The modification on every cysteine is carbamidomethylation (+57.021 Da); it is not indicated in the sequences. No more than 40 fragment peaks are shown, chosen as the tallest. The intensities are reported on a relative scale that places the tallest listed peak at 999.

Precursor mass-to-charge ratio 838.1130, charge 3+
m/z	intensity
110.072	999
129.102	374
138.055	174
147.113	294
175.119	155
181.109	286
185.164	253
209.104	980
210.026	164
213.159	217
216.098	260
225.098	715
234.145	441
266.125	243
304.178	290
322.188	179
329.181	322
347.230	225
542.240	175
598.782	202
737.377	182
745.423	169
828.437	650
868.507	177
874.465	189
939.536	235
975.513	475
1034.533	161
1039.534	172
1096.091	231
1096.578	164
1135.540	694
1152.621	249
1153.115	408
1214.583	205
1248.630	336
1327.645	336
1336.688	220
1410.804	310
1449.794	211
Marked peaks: 147.113 [y1 +K], 1039.534 [y19^2+], 1152.621 [y21^2+ +LL], 209.104 [b2 +HA], 322.188 [b3 +L], 1034.533 [b19^2+], 129.102 [y1-H2O], 329.181 [y3-NH3], 304.178 [b3-H2O], 181.109 [a2], 110.072 [imm H], 1153.115 [y21^2+ isotope]
Match: HALLEADVAAHQDRIENIAVQAK, probability 60%; or something else, probability 40%

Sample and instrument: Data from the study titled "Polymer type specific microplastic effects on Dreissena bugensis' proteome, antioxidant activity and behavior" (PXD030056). The analysed material came from Dreissena rostriformis bugensis. The sample: material: digestive gland. The proteins had been digested by trypsin. Analysis was carried out on Q Exactive HF-X.